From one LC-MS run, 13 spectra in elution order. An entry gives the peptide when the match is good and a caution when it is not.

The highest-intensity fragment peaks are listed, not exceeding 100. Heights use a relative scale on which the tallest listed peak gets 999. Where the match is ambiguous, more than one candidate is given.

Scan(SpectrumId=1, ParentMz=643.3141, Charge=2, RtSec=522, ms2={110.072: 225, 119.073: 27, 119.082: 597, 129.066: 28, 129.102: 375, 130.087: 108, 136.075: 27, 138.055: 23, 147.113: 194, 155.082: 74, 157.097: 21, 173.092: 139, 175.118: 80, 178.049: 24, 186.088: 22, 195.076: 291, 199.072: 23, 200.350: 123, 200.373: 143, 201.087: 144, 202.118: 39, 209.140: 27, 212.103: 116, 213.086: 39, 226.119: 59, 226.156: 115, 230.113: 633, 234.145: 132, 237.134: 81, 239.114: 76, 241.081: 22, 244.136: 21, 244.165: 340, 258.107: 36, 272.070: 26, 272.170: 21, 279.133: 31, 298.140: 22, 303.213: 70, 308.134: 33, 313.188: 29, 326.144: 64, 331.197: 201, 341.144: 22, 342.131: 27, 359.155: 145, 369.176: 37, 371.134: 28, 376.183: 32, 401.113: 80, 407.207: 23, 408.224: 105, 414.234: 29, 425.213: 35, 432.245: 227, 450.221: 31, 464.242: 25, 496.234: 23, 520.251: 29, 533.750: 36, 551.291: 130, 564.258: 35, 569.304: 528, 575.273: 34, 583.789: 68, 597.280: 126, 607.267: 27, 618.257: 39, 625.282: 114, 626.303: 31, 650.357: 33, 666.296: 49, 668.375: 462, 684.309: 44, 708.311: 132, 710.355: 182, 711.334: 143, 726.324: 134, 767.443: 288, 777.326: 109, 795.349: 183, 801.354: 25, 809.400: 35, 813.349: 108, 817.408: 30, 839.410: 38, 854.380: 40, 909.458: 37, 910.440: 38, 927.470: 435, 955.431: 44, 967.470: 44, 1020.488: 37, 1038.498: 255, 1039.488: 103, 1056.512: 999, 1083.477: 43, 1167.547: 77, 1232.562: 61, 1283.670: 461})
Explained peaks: none made
Peptide: no reliable match

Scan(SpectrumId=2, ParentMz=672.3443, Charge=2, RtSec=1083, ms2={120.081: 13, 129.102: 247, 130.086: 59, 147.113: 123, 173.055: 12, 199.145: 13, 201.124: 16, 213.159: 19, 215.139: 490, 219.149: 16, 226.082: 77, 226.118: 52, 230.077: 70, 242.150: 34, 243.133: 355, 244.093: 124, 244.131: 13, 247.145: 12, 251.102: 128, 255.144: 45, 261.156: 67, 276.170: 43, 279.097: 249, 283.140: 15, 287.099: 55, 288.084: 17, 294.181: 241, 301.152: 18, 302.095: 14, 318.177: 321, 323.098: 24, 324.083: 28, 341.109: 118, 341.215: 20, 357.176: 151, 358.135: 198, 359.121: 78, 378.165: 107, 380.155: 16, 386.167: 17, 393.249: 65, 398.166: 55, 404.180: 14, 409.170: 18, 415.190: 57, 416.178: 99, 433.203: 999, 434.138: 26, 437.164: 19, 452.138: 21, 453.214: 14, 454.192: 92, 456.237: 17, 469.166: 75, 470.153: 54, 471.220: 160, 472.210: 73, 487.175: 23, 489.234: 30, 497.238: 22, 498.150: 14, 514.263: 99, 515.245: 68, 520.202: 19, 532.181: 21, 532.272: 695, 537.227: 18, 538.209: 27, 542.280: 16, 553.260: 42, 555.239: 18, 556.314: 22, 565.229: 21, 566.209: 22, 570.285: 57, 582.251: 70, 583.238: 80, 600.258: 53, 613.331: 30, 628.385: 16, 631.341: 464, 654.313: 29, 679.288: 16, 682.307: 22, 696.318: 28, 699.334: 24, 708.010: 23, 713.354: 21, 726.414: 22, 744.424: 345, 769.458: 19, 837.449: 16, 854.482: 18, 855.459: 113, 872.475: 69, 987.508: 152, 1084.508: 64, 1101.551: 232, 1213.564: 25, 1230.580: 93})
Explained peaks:
147.113  y1 +K
631.341  y5
744.424  y6 +L
872.475  y7 +Q
230.077  b2 +DN
472.210  b4 +IE
600.258  b5 +Q
713.354  b6 +L
1084.508  b9 +QDQ
129.102  y1-18
130.086  y1-17
613.331  y5-18
726.414  y6-18
854.482  y7-18
855.459  y7-17
454.192  b4-18
582.251  b5-18
583.238  b5-17
696.318  b6-17
357.176  internal NIE
Peptide: DNIEQLQDQIK (confidence 55%); or DNIEQQLDQIK (confidence 5%); or something unlisted (confidence 40%)
The peaks leave doubt about the order of one residue pair.

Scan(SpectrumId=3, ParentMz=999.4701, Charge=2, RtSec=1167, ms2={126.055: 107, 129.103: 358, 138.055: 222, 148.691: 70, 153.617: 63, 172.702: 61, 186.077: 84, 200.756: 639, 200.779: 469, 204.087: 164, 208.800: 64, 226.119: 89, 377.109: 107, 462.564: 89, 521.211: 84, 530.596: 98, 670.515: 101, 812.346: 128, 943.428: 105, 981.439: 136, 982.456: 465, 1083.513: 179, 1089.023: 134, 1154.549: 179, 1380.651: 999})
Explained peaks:
982.456  y8
1083.513  y9 +T
1154.549  y10 +A
1380.651  y12 +PE
Peptide: LKSEC[+57.0215]PEATAVEQHNER (confidence 85%); or something unlisted (confidence 15%)
Modified residues: carbamidomethylation on C5
Precursor error: -0.8 ppm
Intensity explained: 35%
Bonds covered: 4 of 16
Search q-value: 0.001
Stretches of unproven order: L1-C5, P6-E7, A10-R17

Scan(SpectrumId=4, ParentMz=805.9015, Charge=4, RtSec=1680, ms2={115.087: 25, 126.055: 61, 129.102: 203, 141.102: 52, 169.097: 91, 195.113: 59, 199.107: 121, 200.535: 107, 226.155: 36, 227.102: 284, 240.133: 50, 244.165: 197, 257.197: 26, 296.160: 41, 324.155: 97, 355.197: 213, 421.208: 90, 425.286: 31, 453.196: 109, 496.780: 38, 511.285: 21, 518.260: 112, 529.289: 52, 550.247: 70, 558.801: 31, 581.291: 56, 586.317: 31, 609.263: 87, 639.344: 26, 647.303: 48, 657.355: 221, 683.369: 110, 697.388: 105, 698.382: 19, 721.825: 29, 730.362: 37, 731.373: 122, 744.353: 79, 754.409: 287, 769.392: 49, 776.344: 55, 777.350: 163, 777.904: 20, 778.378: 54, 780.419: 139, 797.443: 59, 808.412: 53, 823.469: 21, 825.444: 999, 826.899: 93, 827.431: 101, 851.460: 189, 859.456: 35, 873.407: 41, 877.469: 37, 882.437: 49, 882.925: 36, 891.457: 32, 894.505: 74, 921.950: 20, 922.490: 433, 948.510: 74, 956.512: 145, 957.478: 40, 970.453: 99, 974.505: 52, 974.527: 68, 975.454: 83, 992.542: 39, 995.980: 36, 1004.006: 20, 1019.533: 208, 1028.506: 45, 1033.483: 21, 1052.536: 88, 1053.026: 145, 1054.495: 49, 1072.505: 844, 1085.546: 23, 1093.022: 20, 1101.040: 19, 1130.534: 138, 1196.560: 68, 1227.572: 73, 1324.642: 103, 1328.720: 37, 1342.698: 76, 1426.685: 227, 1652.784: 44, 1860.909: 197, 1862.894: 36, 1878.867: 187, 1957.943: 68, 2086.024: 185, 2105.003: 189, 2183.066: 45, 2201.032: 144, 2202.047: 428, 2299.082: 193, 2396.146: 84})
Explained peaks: none made
Peptide: unidentified

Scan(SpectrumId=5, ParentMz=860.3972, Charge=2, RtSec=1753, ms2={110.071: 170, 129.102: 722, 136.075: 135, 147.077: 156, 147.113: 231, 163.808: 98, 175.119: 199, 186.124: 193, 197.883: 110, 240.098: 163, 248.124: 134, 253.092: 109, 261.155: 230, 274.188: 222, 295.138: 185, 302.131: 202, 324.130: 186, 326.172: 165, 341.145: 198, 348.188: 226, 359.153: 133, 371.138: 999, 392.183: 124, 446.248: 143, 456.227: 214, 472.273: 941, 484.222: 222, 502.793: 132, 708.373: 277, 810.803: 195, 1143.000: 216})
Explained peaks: none made
Peptide: no reliable match

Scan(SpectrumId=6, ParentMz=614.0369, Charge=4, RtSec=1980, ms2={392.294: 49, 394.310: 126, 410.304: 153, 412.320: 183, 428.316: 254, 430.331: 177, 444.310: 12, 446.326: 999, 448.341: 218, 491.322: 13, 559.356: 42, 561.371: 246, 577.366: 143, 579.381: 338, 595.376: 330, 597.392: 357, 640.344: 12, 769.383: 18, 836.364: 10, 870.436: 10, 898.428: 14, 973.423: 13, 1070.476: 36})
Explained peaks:
836.364  y7
973.423  y8 +H
1070.476  y9 +P
640.344  b6
769.383  b7 +E
898.428  b8 +E
870.436  a8
Peptide: GTLRPDEEPTTWPHTEDSQEK (confidence 90%)
Modified residues: none
Precursor error: +1.7 ppm
Intensity explained: 3%
Bonds covered: 6 of 20
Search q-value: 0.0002
Stretches of unproven order: G1-D6, P9-W12, T15-K21

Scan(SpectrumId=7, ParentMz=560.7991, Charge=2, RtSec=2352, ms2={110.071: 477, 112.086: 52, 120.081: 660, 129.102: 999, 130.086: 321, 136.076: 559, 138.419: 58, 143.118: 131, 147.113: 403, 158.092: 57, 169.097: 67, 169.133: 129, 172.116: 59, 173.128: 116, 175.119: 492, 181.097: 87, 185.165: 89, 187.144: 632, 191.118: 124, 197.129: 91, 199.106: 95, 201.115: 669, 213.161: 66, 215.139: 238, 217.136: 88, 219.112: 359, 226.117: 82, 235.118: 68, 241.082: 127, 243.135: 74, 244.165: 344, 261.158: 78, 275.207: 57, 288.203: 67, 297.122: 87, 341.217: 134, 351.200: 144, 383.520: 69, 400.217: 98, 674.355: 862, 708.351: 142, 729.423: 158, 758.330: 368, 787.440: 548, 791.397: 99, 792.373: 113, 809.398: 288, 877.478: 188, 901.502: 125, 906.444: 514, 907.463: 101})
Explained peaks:
147.113  y1 +K
351.200  y3 +GF
708.351  y6 +ELD
809.398  y7 +T
906.444  y8 +P
215.139  b2 +TI
129.102  y1-18
130.086  y1-17
791.397  y7-18
792.373  y7-17
197.129  b2-18
187.144  a2
120.081  Imm-F
Peptide: TIPTELDGFK (confidence 85%); or something unlisted (confidence 15%)
Modified residues: none
Precursor error: +2.2 ppm
Intensity explained: 39%
Bonds covered: 5 of 9
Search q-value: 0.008
Stretches of unproven order: T1-I2, E5-D7, G8-F9

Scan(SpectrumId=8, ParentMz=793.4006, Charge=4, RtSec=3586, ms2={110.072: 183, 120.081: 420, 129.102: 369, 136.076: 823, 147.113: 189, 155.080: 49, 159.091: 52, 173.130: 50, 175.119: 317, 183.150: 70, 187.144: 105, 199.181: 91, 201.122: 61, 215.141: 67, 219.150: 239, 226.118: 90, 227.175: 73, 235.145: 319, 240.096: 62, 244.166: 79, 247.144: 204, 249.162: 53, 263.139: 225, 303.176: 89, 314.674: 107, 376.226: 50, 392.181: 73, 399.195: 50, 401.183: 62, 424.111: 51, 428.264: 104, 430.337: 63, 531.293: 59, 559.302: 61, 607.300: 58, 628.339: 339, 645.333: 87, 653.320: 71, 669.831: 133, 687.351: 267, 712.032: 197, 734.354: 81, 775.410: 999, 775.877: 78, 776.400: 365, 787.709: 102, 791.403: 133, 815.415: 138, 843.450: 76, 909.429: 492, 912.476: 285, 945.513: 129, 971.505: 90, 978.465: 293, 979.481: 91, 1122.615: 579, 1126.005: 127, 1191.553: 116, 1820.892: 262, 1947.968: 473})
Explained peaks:
175.119  y1 +R
303.176  y2 +Q
559.302  y4 +QQ
687.351  y5 +Q
815.415  y6 +Q
978.465  y7 +Y
215.141  b2 +TI
791.403  b8
971.505  b10-18
187.144  a2
110.072  Imm-H
136.076  Imm-Y
Peptide: TISPHPSAPTPQDHILQQMLYQQQQQR (confidence 90%)
Modified residues: none
Precursor error: +0.2 ppm
Intensity explained: 23%
Bonds covered: 8 of 26
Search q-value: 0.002
Stretches of unproven order: T1-I2, S3-A8, P9-L20

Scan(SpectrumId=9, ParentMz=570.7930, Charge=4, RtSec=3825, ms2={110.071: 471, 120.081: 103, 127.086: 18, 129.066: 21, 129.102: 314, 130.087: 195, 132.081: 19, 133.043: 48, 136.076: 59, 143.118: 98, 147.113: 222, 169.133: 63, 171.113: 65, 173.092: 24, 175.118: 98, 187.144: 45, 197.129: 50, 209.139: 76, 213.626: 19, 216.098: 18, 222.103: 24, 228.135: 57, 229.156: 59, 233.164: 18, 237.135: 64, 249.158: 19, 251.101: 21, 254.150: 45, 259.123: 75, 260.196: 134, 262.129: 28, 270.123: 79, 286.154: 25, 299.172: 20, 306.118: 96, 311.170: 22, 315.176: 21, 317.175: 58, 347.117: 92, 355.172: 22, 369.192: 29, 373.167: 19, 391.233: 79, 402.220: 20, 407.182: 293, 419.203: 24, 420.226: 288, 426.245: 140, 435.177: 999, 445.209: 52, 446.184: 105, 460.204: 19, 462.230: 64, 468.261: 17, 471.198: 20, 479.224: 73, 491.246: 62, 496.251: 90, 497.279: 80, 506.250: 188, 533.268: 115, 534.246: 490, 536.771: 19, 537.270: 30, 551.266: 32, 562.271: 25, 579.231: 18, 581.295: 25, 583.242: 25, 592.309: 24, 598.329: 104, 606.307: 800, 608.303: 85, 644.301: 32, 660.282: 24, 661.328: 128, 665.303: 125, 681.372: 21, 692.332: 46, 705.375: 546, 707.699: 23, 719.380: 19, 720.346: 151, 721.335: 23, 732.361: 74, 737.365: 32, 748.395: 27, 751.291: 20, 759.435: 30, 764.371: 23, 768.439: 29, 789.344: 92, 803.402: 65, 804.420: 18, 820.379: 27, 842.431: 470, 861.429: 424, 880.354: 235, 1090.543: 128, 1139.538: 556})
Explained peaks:
175.118  y1 +R
462.230  y4 +TAD
533.268  y5 +A
661.328  y6 +Q
732.361  y7 +A
803.402  y8 +A
355.172  b6^2
419.203  b7^2 +Q
445.209  y4-17
644.301  y6-17
579.231  b5-17
820.379  b7-17
1090.543  b10-18
581.295  b11-18^2
110.071  Imm-H
Peptide: QAMHQLQVATAALNAAQATADR (confidence 90%)
Modified residues: none
Precursor error: -0.5 ppm
Intensity explained: 12%
Bonds covered: 8 of 21
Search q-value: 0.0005
Stretches of unproven order: Q1-L6, V8-N14, T19-D21

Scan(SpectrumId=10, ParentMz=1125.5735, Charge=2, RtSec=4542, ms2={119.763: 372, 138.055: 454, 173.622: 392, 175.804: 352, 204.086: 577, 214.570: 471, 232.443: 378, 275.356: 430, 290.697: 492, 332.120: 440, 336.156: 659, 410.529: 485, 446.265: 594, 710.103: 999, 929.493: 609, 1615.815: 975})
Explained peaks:
446.265  y4
1615.815  y15
336.156  b3 +SFT
Peptide: SFTLWPSQLSTVTNNQPTTK (confidence 55%); or something unlisted (confidence 45%)

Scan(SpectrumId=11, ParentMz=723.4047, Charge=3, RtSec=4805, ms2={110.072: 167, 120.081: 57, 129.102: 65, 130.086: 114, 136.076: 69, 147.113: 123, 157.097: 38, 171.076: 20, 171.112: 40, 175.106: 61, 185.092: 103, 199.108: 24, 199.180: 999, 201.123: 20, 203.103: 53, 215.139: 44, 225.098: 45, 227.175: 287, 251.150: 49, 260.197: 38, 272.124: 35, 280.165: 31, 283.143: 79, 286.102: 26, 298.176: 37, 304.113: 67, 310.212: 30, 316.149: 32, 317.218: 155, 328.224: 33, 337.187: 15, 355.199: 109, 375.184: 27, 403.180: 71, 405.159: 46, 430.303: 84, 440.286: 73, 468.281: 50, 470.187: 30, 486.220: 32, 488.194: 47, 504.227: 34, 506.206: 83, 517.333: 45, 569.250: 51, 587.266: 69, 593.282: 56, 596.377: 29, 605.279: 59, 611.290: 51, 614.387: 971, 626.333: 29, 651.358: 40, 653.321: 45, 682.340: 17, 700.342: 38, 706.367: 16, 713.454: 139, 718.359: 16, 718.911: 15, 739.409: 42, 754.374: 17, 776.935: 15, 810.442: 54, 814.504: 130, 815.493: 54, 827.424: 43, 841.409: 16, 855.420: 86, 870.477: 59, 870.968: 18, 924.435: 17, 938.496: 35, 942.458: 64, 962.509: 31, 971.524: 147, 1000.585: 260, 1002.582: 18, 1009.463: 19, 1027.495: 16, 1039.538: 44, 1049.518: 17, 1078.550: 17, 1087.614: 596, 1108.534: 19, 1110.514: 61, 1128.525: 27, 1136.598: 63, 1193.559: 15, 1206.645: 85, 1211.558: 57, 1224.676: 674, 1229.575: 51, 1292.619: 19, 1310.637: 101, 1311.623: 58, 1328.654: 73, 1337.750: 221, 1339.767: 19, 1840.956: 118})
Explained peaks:
147.113  y1 +K
260.197  y2 +I
317.218  y3 +G
430.303  y4 +L
517.333  y5 +S
614.387  y6 +P
713.454  y7 +V
814.504  y8 +T
1000.585  y9 +W
1087.614  y10 +S
1224.676  y11 +H
1337.750  y12 +I
718.911  y13^2 +V
870.477  y16^2 +STD
971.524  y18^2 +TT
227.175  b2 +LI
328.224  b3 +T
129.102  y1-18
130.086  y1-17
596.377  y6-18
962.509  y18-18^2
310.212  b3-18
199.180  a2
157.097  internal PS-28
171.112  internal LG
175.106  internal TT-28
185.092  internal PS
201.123  internal TV
203.103  internal TT
215.139  internal IT
225.098  internal HS
251.150  internal IH
280.165  internal TVP-18
286.102  internal STD-18
298.176  internal TVP
304.113  internal STD
316.149  internal TDV
355.199  internal PSLG
403.180  internal STDV
405.159  internal TSTD
468.281  internal PSLGI
110.072  Imm-H
Peptide: LITTSTDVIHSWTVPSLGIK (confidence 99%)
Modified residues: none
Precursor error: +1.6 ppm
Intensity explained: 72%
Bonds covered: 16 of 19
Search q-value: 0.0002
Stretches of unproven order: S5-D7

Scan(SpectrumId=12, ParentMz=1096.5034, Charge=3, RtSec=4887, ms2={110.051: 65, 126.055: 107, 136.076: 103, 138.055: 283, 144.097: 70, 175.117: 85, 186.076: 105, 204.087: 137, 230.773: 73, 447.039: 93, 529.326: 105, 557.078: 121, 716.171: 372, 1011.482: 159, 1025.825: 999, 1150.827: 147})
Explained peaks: none made
Peptide: no reliable match

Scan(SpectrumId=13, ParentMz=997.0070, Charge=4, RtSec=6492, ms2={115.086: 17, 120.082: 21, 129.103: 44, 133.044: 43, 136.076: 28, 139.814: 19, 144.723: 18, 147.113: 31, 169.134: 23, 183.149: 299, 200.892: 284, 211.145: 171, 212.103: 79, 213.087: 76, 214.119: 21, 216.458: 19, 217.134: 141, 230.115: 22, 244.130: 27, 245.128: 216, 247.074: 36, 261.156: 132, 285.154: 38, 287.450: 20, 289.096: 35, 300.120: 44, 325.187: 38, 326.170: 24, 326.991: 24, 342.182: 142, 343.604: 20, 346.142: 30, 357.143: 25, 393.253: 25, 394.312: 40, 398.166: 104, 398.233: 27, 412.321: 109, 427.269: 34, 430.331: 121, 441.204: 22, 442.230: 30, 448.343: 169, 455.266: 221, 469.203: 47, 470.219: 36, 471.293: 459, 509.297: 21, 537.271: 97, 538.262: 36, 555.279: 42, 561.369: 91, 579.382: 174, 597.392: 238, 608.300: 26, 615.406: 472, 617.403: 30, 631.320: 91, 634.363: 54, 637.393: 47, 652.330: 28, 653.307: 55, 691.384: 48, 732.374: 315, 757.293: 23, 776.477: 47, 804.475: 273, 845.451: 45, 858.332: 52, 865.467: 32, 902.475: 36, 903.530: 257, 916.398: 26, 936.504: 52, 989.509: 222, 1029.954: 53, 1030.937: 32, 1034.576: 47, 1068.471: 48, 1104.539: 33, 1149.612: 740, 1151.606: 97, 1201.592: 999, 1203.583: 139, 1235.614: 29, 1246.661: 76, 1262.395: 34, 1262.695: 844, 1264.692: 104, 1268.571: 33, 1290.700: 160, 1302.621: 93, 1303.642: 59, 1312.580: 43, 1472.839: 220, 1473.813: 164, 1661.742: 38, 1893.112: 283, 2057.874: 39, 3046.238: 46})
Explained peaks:
147.113  y1 +K
261.156  y2 +N
471.293  y4 +PL
631.320  y5 +C[+57.0215]
732.374  y6 +T
845.451  y7 +I
902.475  y8 +G
989.509  y9 +S
1104.539  y10 +D
1201.592  y11 +P
1302.621  y12 +T
1661.742  y15 +AC[+57.0215]Q
1029.954  y19^2
214.119  b2 +VN
285.154  b3 +A
398.233  b4 +I
634.363  b6 +VH
691.384  b7 +G
804.475  b8 +I
903.530  b9 +V
1034.576  b10 +M
1149.612  b11 +D
1262.695  b12 +I
1472.839  b14 +PI
129.103  y1-18
244.130  y2-17
776.477  a8
183.149  internal IP-28
211.145  internal IP
212.103  internal PN
213.087  internal PD
217.134  internal PF-28
230.115  internal QT
245.128  internal PF
247.074  internal MD
289.096  internal C[+57.0215]Q
300.120  internal PDS
325.187  internal LPN
326.170  internal DIP
342.182  internal PFP
346.142  internal VMD
357.143  internal PDSG
398.166  internal PNAD
455.266  internal PIPF
469.203  internal PNADA
608.300  internal PLPNAD
120.082  Imm-F
133.044  Imm-C(cam)
Peptide: VNAIVHGIVMDIPIPFPLPNADAC[+57.0215]QTPDSGITC[+57.0215]PLNK (confidence 99%)
Modified residues: carbamidomethylation on C24 and carbamidomethylation on C33
Precursor error: +1.0 ppm
Intensity explained: 64%
Bonds covered: 24 of 36
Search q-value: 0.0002
Stretches of unproven order: V1-N2, V5-H6, P13-I14, P15-L18, P19-D22, A23-Q25, P34-L35

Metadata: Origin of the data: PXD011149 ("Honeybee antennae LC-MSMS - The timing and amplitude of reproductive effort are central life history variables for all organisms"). Source species: Apis mellifera. The study asks why honey bees selected for royal jelly production raise far more queens, focusing on sensory differences in nurse bees. Antennal proteomes of nurse bees from unselected Italian bees and royal jelly bees (3 colonies each) were compared by label-free quantification. The enzyme used for digestion was trypsin. Instrument = Q Exactive.